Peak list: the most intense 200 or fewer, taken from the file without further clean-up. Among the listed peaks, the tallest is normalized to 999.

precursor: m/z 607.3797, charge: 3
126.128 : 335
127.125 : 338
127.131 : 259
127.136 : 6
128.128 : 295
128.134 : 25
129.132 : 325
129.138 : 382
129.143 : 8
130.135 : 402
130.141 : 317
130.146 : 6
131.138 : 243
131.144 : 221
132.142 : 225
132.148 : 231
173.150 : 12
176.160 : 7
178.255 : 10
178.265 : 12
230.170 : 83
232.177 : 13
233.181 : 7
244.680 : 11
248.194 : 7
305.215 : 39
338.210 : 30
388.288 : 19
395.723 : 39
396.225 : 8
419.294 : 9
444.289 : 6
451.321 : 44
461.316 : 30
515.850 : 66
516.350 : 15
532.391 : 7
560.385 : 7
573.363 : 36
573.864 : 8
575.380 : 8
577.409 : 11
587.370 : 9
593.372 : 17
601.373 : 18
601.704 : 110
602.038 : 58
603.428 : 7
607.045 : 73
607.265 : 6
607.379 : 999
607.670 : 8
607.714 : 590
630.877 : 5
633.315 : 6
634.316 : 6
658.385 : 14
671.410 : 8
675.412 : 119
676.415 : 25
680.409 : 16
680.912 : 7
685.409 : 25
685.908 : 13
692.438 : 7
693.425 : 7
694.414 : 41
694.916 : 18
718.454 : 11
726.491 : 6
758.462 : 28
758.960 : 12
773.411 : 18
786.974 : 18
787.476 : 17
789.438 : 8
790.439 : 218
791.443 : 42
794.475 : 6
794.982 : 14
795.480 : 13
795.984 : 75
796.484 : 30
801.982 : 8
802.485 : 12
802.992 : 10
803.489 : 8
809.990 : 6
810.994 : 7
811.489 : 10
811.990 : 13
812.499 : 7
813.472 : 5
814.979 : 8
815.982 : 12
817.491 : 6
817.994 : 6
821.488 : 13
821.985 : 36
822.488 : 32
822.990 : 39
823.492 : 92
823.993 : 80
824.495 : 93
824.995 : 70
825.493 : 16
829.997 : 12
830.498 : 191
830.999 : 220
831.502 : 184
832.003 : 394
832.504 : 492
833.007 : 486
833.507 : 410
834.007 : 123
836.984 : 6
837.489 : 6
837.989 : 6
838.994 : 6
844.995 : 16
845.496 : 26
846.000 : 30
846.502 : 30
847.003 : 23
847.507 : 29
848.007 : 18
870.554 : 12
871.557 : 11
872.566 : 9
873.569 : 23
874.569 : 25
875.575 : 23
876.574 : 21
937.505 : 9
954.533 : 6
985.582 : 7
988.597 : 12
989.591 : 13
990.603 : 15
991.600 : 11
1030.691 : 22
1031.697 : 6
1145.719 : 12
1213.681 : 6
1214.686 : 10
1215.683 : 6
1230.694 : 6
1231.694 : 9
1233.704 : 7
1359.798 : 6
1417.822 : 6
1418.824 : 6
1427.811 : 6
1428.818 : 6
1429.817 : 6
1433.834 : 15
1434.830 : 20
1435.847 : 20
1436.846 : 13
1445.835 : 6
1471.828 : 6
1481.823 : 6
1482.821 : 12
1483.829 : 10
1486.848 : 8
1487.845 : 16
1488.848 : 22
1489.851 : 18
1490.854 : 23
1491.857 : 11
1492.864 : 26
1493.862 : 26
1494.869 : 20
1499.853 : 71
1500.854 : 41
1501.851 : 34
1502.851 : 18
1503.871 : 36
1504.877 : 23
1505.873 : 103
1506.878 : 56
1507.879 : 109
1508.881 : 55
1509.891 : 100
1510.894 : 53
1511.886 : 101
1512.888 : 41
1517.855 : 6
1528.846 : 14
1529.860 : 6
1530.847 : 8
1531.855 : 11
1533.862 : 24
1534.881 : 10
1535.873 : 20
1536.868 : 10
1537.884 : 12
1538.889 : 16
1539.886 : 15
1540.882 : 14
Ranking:
1. [TMTpro]-RVDDFK[TMTpro]K[TMTpro], probability 99%
Modifications: a TMTpro tag on the N-terminus, a TMTpro tag on K6 and a TMTpro tag on K7 | Chemical formula: C64[13C]21H141N15[15N]6O21 | Calculated monoisotopic mass: 1819.1138 Da | Precursor mass error: +1.9 ppm | Explained intensity: 53% | Bonds covered: 6 of 6 | Taxon: Mus musculus | Observed mass: 1819.117 Da | Order taken from the database: none
Peak assignments: y1 +K[TMTpro] = 451.321 | y3 +FK[TMTpro] = 1030.691 | y3²⁺ = 515.850 | y4 +D = 1145.719 | y4²⁺ = 573.363 | y5²⁺ +D = 630.877 | y6²⁺ +V = 680.409 | b1 +[TMTpro]-R = 461.316 | b2 +V = 560.385 | b3 +D = 675.412 | b3²⁺ = 338.210 | b4 +D = 790.439 | b4²⁺ = 395.723 | b5 +F = 937.505 | b6²⁺ +K[TMTpro] = 685.409 | y6-H2O²⁺ = 671.410 | b3-NH3 = 658.385 | b4-NH3 = 773.411 | a2 = 532.391 | precursor-H2O³⁺ = 601.373 | precursor-NH3³⁺ = 601.704 | precursor³⁺ = 607.379 | tag ion = 305.215 | reporter ion = 126.128 | reporter ion = 127.125 | reporter ion = 127.131 | reporter ion = 127.136 | reporter ion = 128.128 | reporter ion = 128.134 | reporter ion = 129.132 | reporter ion = 129.138 | reporter ion = 129.143 | reporter ion = 130.135 | reporter ion = 130.141 | reporter ion = 130.146 | reporter ion = 131.138 | reporter ion = 131.144 | reporter ion = 132.142 | reporter ion = 132.148 | b4²⁺ iso1 = 396.225 | y3²⁺ iso1 = 516.350 | y4²⁺ iso1 = 573.864 | precursor-NH3³⁺ iso1 = 602.038 | precursor³⁺ iso1 = 607.714 | b3 iso1 = 676.415 | y6²⁺ iso1 = 680.912 | b6²⁺ iso1 = 685.908 | b4 iso1 = 791.443 | y3 iso1 = 1031.697

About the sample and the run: The sample originates from Mus musculus. Sample conditions: material: heart. Protease used: trypsin. Instrument: Orbitrap Fusion Lumos; fragmentation: HCD.